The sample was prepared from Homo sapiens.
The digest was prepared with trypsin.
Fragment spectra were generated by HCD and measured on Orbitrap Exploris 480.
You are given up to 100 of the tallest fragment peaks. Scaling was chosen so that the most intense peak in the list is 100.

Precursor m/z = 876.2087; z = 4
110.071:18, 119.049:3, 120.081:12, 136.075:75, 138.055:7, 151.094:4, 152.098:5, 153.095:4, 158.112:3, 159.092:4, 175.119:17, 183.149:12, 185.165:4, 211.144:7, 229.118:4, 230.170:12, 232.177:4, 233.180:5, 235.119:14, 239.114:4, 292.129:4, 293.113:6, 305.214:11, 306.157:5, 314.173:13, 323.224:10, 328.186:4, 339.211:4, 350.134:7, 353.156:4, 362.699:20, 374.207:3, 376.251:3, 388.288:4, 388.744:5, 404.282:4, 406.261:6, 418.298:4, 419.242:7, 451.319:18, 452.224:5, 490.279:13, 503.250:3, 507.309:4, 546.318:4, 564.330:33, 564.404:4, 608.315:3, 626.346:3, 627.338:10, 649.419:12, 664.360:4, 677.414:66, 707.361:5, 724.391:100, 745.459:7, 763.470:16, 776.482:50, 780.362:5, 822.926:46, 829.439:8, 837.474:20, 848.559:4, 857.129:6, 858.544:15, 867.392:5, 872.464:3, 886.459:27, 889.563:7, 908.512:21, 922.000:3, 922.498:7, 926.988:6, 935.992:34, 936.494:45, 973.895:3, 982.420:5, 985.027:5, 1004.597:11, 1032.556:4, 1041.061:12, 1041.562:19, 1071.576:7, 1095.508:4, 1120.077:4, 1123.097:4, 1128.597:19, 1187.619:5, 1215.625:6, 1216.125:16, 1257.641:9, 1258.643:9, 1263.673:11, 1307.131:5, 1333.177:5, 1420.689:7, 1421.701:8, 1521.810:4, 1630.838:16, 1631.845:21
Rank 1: [+304.2071]-TTGIVLDSGDGVTHNVPIYEGYALPHAIMR selected as M+1
How sure: fairly confident, 90%
Close rivals: none close
Mods: a TMTpro tag on the N-terminus
Monoisotopic mass: 3499.8094 Da
Matched intensity: 75%
Bond coverage: 23 of 29
Labelled peaks: imm H at 110.071 | imm Y at 136.075 | y1 at 175.119 | int. PI-28 at 183.149 | int. PI at 211.144 | int. LD at 229.118 | int. PH at 235.119 | int. TH at 239.114 | int. GYA at 292.129 | int. YE at 293.113 | cleaved tag at 305.214 | y2 at 306.157 | y5^2 at 314.173 | int. VLD at 328.186 | int. YEG at 350.134 | int. THN at 353.156 | y6^2 at 362.699 | int. PIY at 374.207 | b1 at 406.261 | y3 at 419.242 | int. VTHN at 452.224 | y4 at 490.279 | int. PIYE at 503.250 | b2 at 507.309 | b3-18 at 546.318 | b3 at 564.330 | y5 at 627.338 | a4 at 649.419 | b4 at 677.414 | y6-17 at 707.361 | y6 at 724.391 | b5 at 776.482 | b14^2 at 829.439 | y7 at 837.474 | b15^2 at 886.459 | b6 at 889.563 | y8 at 908.512 | b16-18^2 at 926.988 | b16^2 at 935.992 | b16^2 M+1 at 936.494 | b7 at 1004.597 | b18-17^2 at 1032.556 | b18^2 at 1041.061 | b18^2 M+1 at 1041.562 | y9 at 1071.576 | y10 at 1128.597 | b21^2 at 1215.625 | b21^2 M+1 at 1216.125 | y11 at 1257.641 | y11 M+1 at 1258.643 | b10 at 1263.673 | y12 at 1420.689 | y12 M+1 at 1421.701 | y14 at 1630.838 | y14 M+1 at 1631.845